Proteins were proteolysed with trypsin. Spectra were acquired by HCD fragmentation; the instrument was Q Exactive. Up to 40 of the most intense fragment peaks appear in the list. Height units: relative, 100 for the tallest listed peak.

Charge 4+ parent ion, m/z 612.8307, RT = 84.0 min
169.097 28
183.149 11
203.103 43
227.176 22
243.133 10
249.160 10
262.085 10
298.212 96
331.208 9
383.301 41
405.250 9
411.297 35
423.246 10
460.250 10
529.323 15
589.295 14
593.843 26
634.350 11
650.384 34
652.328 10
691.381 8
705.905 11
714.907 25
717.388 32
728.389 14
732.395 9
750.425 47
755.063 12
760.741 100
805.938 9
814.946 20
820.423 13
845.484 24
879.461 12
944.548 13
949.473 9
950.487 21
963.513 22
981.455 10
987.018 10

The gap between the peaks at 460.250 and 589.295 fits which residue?
The match is glutamate (E): gap 129.045, residue mass 129.043.

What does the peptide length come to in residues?
Length: 22 residues.

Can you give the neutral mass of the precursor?
2447.294 Da, i.e. (m/z − 1.00728) × 4.

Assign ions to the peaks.
331.208  y3
460.250  y4
589.295  y5
717.388  y6
845.484  y7
423.246  y7++
944.548  y8
529.323  y9++
593.843  y10++
650.384  y11++
714.907  y12++
750.425  y13++
814.946  y14++
879.461  y15++
987.018  y17++
728.389  y19+++
760.741  y20+++
169.097  b2
691.381  b7
820.423  b8
705.905  y12-H2O++
805.938  y14-H2O++
243.133  internal EL
405.250  internal PPPL
652.328  internal PPLTNE

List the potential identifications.
APPPLTNEEAELELVKKEEGVR, confident

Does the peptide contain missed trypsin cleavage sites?
missed=2; after K16 and K17.

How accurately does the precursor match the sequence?
Against the calculated m/z of 612.8300, the error is +1.2 ppm.

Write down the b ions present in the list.
b2, b7 and b8.

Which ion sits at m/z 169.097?
It is b2 at m/z 169.097: the first 2 residues (AP), charge 1+.